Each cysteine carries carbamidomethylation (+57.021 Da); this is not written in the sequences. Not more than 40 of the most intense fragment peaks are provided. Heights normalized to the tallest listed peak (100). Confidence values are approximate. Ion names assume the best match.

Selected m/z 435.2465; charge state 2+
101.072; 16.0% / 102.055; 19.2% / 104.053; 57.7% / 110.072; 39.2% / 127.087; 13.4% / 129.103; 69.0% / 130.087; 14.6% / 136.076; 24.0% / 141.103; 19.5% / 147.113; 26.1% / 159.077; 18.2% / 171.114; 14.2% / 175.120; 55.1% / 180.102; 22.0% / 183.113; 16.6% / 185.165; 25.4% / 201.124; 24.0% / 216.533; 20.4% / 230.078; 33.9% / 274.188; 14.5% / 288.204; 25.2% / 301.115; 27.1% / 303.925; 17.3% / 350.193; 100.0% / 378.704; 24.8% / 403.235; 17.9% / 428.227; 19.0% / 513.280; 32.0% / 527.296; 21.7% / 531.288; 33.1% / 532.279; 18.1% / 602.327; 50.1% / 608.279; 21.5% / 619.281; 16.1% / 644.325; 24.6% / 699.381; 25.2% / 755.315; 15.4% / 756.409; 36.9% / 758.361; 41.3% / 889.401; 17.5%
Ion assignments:
175.120 → y1
274.188 → y2
403.235 → y3
531.288 → y4
602.327 → y5
699.381 → y6
350.193 → y6++
756.409 → y7
378.704 → y7++
171.114 → b2
513.280 → y4-H2O
101.072 → imm(Q)
102.055 → imm(E)
Matches:
1) LGPAQEVR (confidence 0.99)
Elemental formula: C37H64N12O12 | Calculated monoisotopic mass: 868.4767 Da | Share of listed intensity explained: 39% | Bonds covered: 7 of 7 | Source protein: MKIAA1783 protein (Myo15b, Q69ZA4) | Residues: 856-863 | Organism: Mus musculus | Order taken from the database: none

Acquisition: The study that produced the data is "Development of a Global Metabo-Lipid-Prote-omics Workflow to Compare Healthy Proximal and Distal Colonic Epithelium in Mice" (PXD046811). Taxon: Mus musculus. Conditions of this sample: genotype: wild type; health: healthy. The peptides come from proteins digested with trypsin. Acquisition details: instrument Q Exactive HF-X, fragmentation HCD.